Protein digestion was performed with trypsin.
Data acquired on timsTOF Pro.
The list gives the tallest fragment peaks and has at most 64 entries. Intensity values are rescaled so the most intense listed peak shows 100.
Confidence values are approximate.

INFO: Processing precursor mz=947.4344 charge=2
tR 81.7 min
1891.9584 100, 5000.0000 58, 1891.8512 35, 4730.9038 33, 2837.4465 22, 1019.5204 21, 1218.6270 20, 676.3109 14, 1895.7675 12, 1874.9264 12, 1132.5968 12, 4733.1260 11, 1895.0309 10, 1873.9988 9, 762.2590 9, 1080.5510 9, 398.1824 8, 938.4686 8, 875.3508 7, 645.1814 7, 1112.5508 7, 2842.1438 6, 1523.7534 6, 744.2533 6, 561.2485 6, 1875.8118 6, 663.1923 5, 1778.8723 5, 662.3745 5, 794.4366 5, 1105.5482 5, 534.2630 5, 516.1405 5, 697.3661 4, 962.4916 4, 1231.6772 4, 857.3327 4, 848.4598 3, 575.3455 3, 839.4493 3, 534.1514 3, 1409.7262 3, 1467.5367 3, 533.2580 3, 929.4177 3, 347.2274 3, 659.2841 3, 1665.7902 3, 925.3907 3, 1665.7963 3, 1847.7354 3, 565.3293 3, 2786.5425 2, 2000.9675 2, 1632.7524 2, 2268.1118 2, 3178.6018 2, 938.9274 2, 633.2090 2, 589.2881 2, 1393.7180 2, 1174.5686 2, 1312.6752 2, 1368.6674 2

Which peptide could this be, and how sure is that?
  EC[Carbamidomethyl]DEEVLGNWSDILSK (prob. 0.99)

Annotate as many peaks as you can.
347.2274 y3 | 575.3455 y5 | 662.3745 y6 | 848.4598 y7 | 962.4916 y8 | 1019.5204 y9 | 1132.5968 y10 | 1231.6772 y11 | 534.1514 b4 | 663.1923 b5 | 762.2590 b6 | 875.3508 b7 | 516.1405 b4-H2O | 645.1814 b5-H2O | 744.2533 b6-H2O | 857.3327 b7-H2O | 938.9274 precursor-NH3++

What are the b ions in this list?
b4, b5, b6 and b7.

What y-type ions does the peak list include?
y3, y5, y6, y7, y8, y9, y10 and y11.